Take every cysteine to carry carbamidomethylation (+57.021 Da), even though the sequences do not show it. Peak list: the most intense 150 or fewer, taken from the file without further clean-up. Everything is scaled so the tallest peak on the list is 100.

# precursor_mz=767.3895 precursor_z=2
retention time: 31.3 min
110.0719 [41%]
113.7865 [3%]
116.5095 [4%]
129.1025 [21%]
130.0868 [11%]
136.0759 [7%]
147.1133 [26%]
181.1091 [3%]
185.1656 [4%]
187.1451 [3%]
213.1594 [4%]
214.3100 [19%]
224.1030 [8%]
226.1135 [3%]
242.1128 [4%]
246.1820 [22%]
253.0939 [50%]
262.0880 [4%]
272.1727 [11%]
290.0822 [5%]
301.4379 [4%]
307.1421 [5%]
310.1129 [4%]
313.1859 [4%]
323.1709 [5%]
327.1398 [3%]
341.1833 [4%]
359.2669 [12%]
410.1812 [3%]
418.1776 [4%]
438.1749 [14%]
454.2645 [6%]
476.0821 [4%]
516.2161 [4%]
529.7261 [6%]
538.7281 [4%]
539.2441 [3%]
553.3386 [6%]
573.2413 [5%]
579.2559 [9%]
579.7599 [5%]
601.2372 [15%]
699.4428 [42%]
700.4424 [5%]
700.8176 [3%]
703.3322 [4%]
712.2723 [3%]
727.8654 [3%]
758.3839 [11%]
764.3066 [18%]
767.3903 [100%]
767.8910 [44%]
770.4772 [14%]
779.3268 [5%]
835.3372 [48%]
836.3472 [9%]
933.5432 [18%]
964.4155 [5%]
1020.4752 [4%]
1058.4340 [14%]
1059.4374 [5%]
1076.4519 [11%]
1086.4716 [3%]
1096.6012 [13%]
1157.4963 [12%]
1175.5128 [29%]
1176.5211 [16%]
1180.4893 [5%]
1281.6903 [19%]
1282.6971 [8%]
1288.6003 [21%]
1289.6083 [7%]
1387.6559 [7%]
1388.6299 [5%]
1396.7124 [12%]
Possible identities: {"HDGQYYAPGSVIVK": "99%"}
Modified residues: none | Monoisotopic mass: 1532.7623 Da | Error: +1.4 ppm | Intensity explained: 86% | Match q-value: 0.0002 | Source protein: Mucin-5B (muc2.1, A0AC58IXE6)
Peak assignments: 147.1133 y1 +K | 246.1820 y2 +V | 359.2669 y3 +I | 699.4428 y7 | 770.4772 y8 +A | 933.5432 y9 +Y | 1096.6012 y10 +Y | 1281.6903 y12 +GQ | 1396.7124 y13 +D | 253.0939 b2 +HD | 310.1129 b3 +G | 438.1749 b4 +Q | 601.2372 b5 +Y | 764.3066 b6 +Y | 835.3372 b7 +A | 418.1776 b7(2+) | 1076.4519 b10 +PGS | 538.7281 b10(2+) | 1175.5128 b11 +V | 1288.6003 b12 +I | 1387.6559 b13 +V | 129.1025 y1-H2O | 130.0868 y1-NH3 | 1058.4340 b10-H2O | 529.7261 b10-H2O(2+) | 1157.4963 b11-H2O | 579.2559 b11-H2O(2+) | 410.1812 a4 | 573.2413 a5 | 758.3839 precursor-H2O(2+) | 767.3903 precursor(2+) | 185.1656 int VI-CO | 213.1594 int VI | 224.1030 int PGS-H2O | 242.1128 int PGS | 341.1833 int PGSV | 454.2645 int PGSVI | 553.3386 int PGSVIV | 110.0719 immonium H | 136.0759 immonium Y | 579.7599 b11-H2O(2+) M+1 | 700.4424 y7 M+1 | 767.8910 precursor(2+) M+1 | 836.3472 b7 M+1 | 1059.4374 b10-H2O M+1 | 1176.5211 b11 M+1 | 1282.6971 y12 M+1 | 1289.6083 b12 M+1

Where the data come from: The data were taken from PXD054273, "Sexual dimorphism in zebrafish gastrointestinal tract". The sample was prepared from Danio rerio. GI tract homogenized in 1% SDS with sonication; proteins run ~2 cm into 12% SDS-PAGE, in-gel reduction, alkylation and trypsin digestion; peptides extracted with formic acid/acetonitrile; label-free LC-MS/MS on Q Exactive HF. Conditions of this sample: material: gastrointestinal tract. Proteins were digested with trypsin. Note that the data were acquired on Q Exactive HF with HCD fragmentation.